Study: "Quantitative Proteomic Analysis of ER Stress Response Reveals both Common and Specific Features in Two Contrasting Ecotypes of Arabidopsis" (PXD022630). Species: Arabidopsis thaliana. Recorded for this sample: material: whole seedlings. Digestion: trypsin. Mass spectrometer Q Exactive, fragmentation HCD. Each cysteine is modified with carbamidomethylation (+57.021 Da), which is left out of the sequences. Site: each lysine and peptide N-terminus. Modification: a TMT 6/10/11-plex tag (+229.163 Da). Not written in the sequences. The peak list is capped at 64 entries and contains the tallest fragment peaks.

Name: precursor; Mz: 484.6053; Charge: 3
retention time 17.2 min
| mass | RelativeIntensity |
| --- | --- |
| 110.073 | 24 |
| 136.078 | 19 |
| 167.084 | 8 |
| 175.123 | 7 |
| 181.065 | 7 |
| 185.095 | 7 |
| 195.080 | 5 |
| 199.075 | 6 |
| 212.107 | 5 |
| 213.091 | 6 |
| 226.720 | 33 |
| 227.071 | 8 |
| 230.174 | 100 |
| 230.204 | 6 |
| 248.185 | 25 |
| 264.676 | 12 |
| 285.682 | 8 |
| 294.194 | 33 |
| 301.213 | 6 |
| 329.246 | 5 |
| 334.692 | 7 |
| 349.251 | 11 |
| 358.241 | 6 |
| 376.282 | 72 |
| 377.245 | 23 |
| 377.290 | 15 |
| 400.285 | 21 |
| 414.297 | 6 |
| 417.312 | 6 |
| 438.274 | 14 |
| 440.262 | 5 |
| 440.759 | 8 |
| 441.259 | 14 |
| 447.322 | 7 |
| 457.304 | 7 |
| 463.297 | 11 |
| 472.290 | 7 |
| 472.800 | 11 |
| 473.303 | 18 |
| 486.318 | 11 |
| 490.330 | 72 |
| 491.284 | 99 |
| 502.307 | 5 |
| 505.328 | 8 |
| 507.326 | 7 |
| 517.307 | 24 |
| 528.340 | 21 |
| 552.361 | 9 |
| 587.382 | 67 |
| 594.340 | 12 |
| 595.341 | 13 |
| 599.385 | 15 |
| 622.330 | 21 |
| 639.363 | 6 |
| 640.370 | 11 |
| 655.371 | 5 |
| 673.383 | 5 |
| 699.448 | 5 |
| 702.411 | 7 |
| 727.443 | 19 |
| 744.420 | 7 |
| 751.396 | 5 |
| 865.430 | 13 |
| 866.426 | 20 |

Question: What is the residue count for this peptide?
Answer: It has 8 residues.

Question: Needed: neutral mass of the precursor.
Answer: Result 1450.794 Da; calc: (m/z − 1.00728) × 3.

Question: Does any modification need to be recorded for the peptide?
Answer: No modification to report.

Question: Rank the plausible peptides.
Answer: FNMQDPNK
Confidence: very high

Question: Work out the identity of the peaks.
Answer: {"cleaved tag": 230.174, "y2": 490.330, "y1": 376.282, "y3": 587.382, "y3²⁺": 294.194, "b1": 377.245, "b3": 622.330, "y2-NH3": 473.303, "y1 M+1": 377.290, "b5": 865.430, "a3": 594.340, "a2": 463.297, "a1": 349.251, "y3-NH3²⁺": 285.682, "y4": 702.411, "int DP-CO": 185.095, "int DP": 213.091, "int PN": 212.107}

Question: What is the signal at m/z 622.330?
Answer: m/z 622.330 is assigned as b3, that is, the first 3 residues (FNM), charge 1+.

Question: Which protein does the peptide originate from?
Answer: Glutamate--tRNA ligase, cytoplasmic (At5g26710, O82462), residues 358 to 365; number of other genes with the same peptide: 3.

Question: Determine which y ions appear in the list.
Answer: y1, y2, y3 and y4.

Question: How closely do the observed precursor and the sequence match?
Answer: Taking 484.5954 as the calculated m/z, the error equals +20.4 ppm.